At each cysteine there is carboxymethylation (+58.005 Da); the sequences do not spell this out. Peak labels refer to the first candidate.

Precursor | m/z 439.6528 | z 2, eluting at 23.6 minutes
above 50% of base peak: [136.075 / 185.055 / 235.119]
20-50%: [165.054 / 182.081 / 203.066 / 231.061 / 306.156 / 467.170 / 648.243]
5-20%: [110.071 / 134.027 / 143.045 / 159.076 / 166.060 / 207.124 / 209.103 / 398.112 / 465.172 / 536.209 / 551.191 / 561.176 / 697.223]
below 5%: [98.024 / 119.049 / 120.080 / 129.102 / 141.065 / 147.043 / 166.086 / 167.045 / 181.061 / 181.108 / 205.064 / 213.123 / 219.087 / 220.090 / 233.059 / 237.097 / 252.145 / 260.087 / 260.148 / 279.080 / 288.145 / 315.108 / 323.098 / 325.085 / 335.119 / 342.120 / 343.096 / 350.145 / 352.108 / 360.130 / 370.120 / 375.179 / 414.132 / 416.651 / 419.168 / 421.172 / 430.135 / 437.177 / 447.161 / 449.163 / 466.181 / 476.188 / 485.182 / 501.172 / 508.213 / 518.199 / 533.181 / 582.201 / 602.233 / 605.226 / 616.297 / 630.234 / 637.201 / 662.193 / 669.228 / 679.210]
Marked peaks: 110.071 = Imm-H, 136.075 = Imm-Y, 182.081 = y1, 203.066 = a2, 231.061 = b2, 306.156 = int(PHA), 325.085 = y2-H2O, 343.096 = y2, 350.145 = int(DPH), 370.120 = int(HAC), 414.132 = y3, 437.177 = a4, 447.161 = b4-H2O, 465.172 = b4, 467.170 = int(PHAC), 508.213 = a5, 518.199 = b5-H2O, 533.181 = y4-H2O, 536.209 = b5, 551.191 = y4, 648.243 = y5, 669.228 = a6, 679.210 = b6-H2O, 697.223 = b6
Peptide candidates:
1. DDPHACY, probability 0.98
Matched intensity: 46% | Bonds covered: 5 of 6 | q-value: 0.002 | From protein: Albumin (ALB, P02769) | Observed mass: 877.291 Da | Peptide ends: one end was not made by the enzyme | Stretches of unproven order: none

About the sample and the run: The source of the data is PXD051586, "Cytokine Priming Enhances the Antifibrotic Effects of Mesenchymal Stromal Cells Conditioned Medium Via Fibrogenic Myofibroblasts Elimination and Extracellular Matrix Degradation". The biological material was derived from Homo sapiens. Sample conditions: strain: adipose-derived mesenchymal stromal cells; material: conditioned medium; treatment: none (resting); extract: proteins retained on 3 kDa filter. Digestion enzyme: trypsin. The experiment used Orbitrap Fusion as its mass spectrometer.